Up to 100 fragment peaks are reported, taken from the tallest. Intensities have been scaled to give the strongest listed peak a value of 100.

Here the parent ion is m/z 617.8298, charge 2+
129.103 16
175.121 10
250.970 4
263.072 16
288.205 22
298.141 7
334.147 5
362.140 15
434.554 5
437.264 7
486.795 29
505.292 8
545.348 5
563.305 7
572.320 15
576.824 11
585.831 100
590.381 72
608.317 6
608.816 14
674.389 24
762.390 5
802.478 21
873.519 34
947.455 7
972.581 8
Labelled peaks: 175.12 (y1 +R), 288.21 (y2 +L), 545.35 (y4 +KE), 674.39 (y5 +E), 802.48 (y6 +K), 873.52 (y7 +A), 437.26 (y7++), 972.58 (y8 +V), 486.80 (y8++), 263.07 (b2 +M[Oxidation]D), 362.14 (b3 +V), 947.46 (b8), 298.14 (b3-CH4SO), 334.15 (a3), 585.83 (parent-CH4SO++)
Suggested sequence: M[Oxidation]DVAKEKELR, 0.99
Monoisotopic mass: 1233.6387 Da | Precursor error: +5.1 ppm | Intensity explained: 66% | Bond coverage: 7 of 9 | Observed mass: 1233.645 Da

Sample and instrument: The sample material stems from Acididesulfobacillus acetoxydans. The enzyme used for digestion was trypsin. Note that the data were acquired on Orbitrap Exploris 480 with HCD fragmentation.